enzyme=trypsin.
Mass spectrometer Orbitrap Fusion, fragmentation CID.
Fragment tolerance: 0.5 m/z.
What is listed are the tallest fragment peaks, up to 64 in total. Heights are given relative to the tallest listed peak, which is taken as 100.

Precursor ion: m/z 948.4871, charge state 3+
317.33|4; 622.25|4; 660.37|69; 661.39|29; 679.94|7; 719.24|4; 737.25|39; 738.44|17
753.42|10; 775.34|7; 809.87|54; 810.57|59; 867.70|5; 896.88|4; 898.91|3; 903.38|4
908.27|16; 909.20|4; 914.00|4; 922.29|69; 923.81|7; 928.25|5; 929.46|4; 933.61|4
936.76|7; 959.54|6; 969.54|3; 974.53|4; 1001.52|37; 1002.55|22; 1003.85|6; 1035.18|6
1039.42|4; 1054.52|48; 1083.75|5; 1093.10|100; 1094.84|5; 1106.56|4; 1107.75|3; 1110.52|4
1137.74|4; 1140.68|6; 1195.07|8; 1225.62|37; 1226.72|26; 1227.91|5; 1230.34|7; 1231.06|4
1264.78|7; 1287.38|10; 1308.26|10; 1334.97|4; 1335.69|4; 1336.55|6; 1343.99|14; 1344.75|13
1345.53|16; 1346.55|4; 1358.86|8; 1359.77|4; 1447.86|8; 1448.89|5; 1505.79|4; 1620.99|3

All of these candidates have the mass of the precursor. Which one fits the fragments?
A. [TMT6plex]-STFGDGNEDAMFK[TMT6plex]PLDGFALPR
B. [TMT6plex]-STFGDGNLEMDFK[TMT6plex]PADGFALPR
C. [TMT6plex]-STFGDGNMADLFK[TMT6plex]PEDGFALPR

Answer C: [TMT6plex]-STFGDGNMADLFK[TMT6plex]PEDGFALPR.

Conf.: 99%
Fragment ions:
mz,ion
922.29,b13(2+)
660.37,y6
809.87,y12(2+)
1054.52,y17(2+)
737.25,b5
1225.62,b10
1001.52,y9
661.39,y6 isotope
1226.72,b10 isotope
1002.55,y9 isotope
738.44,b5 isotope
908.27,b7
753.42,y11(2+)
1358.86,y10
679.94,y10(2+)
775.34,y7
1230.34,b19(2+)
959.54,y15-H2O(2+)
1035.18,b15(2+)
867.70,y13(2+)
1110.52,b9
909.20,b7 isotope
622.25,b4
1039.42,b8
1359.77,y10 isotope
1505.79,y11
317.33,b1